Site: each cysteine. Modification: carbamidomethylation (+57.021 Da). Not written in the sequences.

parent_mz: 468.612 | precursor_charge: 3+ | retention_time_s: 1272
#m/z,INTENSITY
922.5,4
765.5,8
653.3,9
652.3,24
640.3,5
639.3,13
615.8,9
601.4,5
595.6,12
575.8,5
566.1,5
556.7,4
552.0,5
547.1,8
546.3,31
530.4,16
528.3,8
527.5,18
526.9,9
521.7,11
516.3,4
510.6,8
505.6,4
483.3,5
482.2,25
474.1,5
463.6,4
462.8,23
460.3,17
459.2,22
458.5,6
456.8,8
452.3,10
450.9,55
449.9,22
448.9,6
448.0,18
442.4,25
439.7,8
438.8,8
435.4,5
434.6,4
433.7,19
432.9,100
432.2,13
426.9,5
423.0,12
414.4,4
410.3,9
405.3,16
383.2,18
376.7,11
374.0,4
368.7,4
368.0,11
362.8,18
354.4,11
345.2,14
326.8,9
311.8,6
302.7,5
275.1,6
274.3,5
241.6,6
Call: RKPQELGIHAVR [0.99]
Chemical formula: C61H106N22O16
Calculated monoisotopic mass: 1402.8157 Da
Protein: 4-hydroxy-tetrahydrodipicolinate reductase (dapB, A0AAC9QUP7)
Species: Eubacterium limosum
Precursor neutral mass: 1402.814 Da
Order taken from the database: R1-Q4, V11-R12
Peak identities:
482.2 y4
652.3 y6
462.8 p-H2O³⁺
383.2 y7²⁺
448.0 y8²⁺
530.4 b9²⁺
405.3 b7²⁺
345.2 y3
639.3 b5
376.7 b6²⁺
326.8 y6²⁺
653.3 y6 13C
765.5 y7
438.8 y8-H2O²⁺
241.6 y4²⁺
640.3 b5 13C
483.3 y4 13C
274.3 y2
922.5 b8

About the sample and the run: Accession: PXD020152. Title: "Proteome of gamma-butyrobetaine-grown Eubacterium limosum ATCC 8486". Source species: Eubacterium limosum. Sample details: strain: ATCC 8486; genome: CP019962.1; material: cells; treatment: gamma-butyrobetaine as growth substrate; dose: 50 mM; medium: defined anaerobic low salt medium. Digested with trypsin. Instrument of acquisition: Orbitrap Fusion. Fragment m/z values are accurate only to about 0.5.